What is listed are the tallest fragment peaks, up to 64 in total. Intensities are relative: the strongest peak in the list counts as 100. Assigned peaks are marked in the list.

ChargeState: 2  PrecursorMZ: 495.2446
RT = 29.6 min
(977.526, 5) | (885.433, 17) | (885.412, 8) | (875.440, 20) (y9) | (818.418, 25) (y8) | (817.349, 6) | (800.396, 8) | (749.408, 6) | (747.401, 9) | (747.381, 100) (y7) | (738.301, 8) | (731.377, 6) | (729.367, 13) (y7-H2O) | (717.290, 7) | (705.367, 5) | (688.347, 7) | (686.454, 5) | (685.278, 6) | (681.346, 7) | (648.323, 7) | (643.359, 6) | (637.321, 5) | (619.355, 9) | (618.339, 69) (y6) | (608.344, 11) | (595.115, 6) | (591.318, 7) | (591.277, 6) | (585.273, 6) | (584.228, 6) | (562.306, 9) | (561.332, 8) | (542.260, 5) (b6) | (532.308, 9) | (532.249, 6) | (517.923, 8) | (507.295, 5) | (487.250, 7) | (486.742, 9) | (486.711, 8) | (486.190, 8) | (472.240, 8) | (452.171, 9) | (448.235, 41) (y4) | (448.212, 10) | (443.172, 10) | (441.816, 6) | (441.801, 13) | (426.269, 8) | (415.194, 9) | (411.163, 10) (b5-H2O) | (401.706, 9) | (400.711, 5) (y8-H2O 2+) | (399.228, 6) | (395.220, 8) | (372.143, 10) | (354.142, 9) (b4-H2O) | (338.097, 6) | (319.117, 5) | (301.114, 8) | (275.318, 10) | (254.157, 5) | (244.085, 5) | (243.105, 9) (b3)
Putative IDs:
* NGAEGIGLCR (confidence 0.99)
PTMs: none
Chemical formula: C39H68N14O14S
Calculated mass: 988.4760 Da
Precursor error: -1.4 ppm
Cleavages seen: 5 of 9
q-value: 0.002
Protein: pyruvate, phosphate dikinase (NEF87_001511, A0ABY6HRP1)
Neutral mass: 988.475 Da
Stretches of unproven order: G5-I6, G7-R10

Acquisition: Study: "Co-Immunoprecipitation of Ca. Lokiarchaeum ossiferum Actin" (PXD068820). Biological source: Candidatus Lokiarchaeum ossiferum. Recorded for this sample: material: formaldehyde-crosslinked cell lysate; treatment: anti-Lokiactin antibody pull-down; extract: immunoprecipitation, on-bead digest. For digestion, trypsin was used. For these measurements the instrument was timsTOF HT.